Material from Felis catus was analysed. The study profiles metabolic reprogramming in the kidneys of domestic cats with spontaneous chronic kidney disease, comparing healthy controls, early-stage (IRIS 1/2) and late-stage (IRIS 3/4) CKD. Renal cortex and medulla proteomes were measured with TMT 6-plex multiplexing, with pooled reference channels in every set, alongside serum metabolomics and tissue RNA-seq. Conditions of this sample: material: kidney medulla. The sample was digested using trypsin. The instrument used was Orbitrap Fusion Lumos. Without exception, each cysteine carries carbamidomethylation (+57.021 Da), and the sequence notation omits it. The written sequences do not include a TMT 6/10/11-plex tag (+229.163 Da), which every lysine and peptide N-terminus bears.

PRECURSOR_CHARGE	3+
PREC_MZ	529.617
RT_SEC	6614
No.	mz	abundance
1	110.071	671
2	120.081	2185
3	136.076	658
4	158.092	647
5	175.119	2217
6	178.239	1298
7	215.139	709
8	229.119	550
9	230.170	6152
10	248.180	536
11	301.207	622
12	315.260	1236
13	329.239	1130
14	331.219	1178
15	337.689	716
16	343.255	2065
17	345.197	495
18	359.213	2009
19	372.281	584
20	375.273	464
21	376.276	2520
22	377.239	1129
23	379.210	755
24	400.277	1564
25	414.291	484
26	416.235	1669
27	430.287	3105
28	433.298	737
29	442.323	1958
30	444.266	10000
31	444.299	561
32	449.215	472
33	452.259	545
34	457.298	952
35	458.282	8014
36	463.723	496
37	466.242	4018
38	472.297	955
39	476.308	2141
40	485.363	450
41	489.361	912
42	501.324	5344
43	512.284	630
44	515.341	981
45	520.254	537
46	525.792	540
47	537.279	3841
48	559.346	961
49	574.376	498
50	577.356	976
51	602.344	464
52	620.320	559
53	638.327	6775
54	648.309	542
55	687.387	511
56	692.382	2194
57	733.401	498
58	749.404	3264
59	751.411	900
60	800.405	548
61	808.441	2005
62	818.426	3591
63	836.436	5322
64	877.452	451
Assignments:
ion	m/z
y1	175.119
y3	379.210
y4	466.242
y5	537.279
y6	638.327
y7	751.411
b1	377.239
b2	476.308
b3	577.356
b4	692.382
b5	749.404
b6	836.436
y1-NH3	158.092
y4-NH3	449.215
y5-NH3	520.254
y6-H2O	620.320
y7-H2O	733.401
y9-H2O	877.452
b3-H2O	559.346
b6-H2O	818.426
a6	808.441
immonium F	120.081
whole tag	230.170
What it could be:
1. FVTDGSLTASGFR	99%
Mods: only the fixed ones | Elemental formula: C68[13C]4H112N17[15N]O22 | Calculated mass: 1585.8303 Da | Share of listed intensity explained: 46% | Source protein: Cubilin (CUBN, A0ABI7YTC7) | Protein positions: 2427-2439 | Protein's organism: Felis catus | Measured neutral mass: 1585.829 Da